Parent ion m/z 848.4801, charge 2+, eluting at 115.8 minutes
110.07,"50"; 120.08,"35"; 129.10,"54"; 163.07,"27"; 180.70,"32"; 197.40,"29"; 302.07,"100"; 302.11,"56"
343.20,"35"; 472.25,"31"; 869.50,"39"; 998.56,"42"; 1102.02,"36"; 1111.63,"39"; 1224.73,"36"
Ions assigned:
869.50 → y7
998.56 → y8
1111.63 → y9
1224.73 → y10
343.20 → b3
472.25 → b4
Best candidate: DKVEILEPLEEILR 0.90
Theoretical neutral mass: 1694.9455 Da | Precursor mass error: +0.1 ppm | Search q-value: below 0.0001 | Observed mass: 1694.946 Da | Stretches of unproven order: D1-V3, P8-R14

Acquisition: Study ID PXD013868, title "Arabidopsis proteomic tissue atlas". Origin (species): Arabidopsis thaliana. Experimental condition: strain: Columbia-0; genotype: wild type. enzyme=trypsin. MS2 spectra: HCD, acquired on Q Exactive HF.